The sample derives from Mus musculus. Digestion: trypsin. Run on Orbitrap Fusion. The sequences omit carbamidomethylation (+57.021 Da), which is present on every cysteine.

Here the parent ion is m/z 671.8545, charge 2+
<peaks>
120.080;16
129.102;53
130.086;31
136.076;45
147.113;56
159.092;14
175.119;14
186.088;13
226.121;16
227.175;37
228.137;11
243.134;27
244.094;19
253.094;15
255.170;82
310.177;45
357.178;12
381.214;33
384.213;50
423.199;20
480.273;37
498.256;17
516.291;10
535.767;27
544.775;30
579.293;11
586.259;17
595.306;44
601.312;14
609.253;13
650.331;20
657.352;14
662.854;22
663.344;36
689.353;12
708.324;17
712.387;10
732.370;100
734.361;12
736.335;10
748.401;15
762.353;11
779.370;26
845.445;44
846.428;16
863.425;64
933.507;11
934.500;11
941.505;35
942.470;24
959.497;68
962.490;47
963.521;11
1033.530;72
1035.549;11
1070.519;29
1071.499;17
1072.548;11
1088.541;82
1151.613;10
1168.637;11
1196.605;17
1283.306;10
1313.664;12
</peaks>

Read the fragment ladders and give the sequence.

Precursor m/z 671.8545 at 2+ works out to 1341.694 Da neutral mass.

The y-ion series, read from the C-terminus, with a start of 19.018 (water plus a proton):
y1 147.113: +128.095 = K
y2 310.177: +163.064 = Y
y3 381.214: +71.037 = A
y5 595.306: +214.092 = tentatively D + V, order unknown
y6 732.370: +137.064 = H
y7 845.445: +113.075 = L/I
y8 959.497: +114.052 = N
y9 1088.541: +129.044 = E
Last y ion to whole peptide (MH+): 254.16 = a stretch that the mass alone does not identify

Starting from a proton (1.007), the b series reads from the N-terminus:
b(n) 255.170: +254.163 = a stretch that the mass alone does not identify
b(n) 384.213: +129.043 = E
b(n) 498.256: +114.043 = N
b(n) 748.401: +250.145 = tentatively H + L/I, order unknown
b(n) 863.425: +115.024 = D
b(n) 962.490: +99.065 = V
b(n) 1033.530: +71.040 = A
b(n) 1196.605: +163.075 = Y
What is left from the last b ion to MH+ less water: 128.09 = K

Sequence with mass gaps: <gap 254.163>ENLHDVAYK. Mass does not tell L from I, so L stands for either.

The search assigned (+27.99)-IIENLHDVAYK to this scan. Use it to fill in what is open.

254.163: (+27.99)-II, 254.163 by calculation
Total: 1341.693 Da calculated, 1341.694 Da from the precursor.

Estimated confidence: 85%
Peak labels: 129.102 y1-H2O; 130.086 y1-NH3; 136.076 Y immonium; 147.113 y1; 227.175 a2; 243.134 int(IE); 244.094 int(EN); 253.094 int(HD); 255.170 b2; 310.177 y2; 357.178 int(IEN); 381.214 y3; 384.213 b3; 423.199 int(HDVA); 498.256 b4; 535.767 y9-H2O++; 544.775 y9++; 595.306 y5; 601.312 y10++; 662.854 parent-H2O++; 663.344 parent-NH3++; 732.370 y6; 748.401 b6; 845.445 y7; 863.425 b7; 934.500 a8; 942.470 y8-NH3; 959.497 y8; 962.490 b8; 1033.530 b9; 1070.519 y9-H2O; 1071.499 y9-NH3; 1088.541 y9; 1196.605 b10